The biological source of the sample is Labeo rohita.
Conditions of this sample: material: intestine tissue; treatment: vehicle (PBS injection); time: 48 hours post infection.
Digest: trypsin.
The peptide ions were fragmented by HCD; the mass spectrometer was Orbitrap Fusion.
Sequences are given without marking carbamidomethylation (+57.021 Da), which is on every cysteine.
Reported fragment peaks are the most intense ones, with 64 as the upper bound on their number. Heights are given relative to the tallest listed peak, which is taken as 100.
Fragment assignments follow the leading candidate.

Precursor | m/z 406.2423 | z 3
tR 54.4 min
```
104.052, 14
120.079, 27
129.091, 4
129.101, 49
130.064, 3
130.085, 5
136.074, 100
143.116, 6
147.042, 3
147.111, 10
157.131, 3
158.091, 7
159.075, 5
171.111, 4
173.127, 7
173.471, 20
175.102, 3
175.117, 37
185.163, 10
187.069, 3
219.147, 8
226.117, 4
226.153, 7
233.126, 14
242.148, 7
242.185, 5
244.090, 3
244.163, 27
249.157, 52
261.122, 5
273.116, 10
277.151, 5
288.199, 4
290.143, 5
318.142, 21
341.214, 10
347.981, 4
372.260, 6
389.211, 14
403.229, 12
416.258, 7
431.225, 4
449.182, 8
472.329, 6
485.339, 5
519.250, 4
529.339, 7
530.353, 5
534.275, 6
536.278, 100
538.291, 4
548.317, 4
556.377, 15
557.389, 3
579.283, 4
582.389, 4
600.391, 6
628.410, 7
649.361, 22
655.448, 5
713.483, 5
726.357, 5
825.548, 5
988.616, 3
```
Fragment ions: 147.111 y_1 +K, 244.163 y_2 +P, 372.260 y_3 +K, 485.339 y_4 +L, 556.377 y_5 +A, 655.448 y_6 +V, 825.548 y_8 +GI, 988.616 y_9 +Y, 449.182 b_4, 129.101 y_1-18, 130.085 y_1-17, 226.153 y_2-18, 318.142 int. PYG, 341.214 int. GIVA, 431.225 int. PYGI, 104.052 immonium M, 136.074 immonium Y
Proposed peptide: MPYGIVALKPK [99%]
Formula: C58H97N13O13S
Precursor mass error: +0.1 ppm
Explained intensity: 37%
Backbone bonds with an ion: 9 of 10
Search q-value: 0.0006
Neutral mass: 1215.705 Da